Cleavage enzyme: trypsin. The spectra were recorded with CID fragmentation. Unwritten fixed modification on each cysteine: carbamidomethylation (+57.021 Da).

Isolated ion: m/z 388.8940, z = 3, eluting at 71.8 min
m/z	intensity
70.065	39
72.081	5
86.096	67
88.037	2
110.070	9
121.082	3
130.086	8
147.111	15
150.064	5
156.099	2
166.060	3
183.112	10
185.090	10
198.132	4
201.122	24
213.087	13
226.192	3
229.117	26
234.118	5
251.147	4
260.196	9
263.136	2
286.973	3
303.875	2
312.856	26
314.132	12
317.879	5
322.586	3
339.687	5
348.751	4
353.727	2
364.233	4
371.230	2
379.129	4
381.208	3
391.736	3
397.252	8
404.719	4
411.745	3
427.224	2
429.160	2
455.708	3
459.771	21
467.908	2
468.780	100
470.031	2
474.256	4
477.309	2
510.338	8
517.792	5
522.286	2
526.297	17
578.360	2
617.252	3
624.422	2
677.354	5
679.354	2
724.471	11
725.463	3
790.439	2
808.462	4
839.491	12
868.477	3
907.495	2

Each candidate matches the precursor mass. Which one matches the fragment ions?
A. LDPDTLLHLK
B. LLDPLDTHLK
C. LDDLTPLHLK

LDPDTLLHLK, labeled A. How many b and y ions match? 9 for A, 4 for B and 7 for C.

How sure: 0.99
Peak assignments: y1 = 147.111, y2 = 260.196, y3 = 397.252, y4 = 510.338, y6 = 724.471, y7 = 839.491, y8²⁺ = 468.780, y8³⁺ = 312.856, y9²⁺ = 526.297, b2 = 229.117, y1-NH3 = 130.086, y6-H2O²⁺ = 353.727, y7-NH3²⁺ = 411.745, y8-H2O²⁺ = 459.771, a2 = 201.122, int DP-CO = 185.090, int DP = 213.087, int PDT = 314.132, int LLH = 364.233, int DPDT = 429.160, int PDTLLH = 677.354, imm P = 70.065, imm L/I = 86.096, imm H = 110.070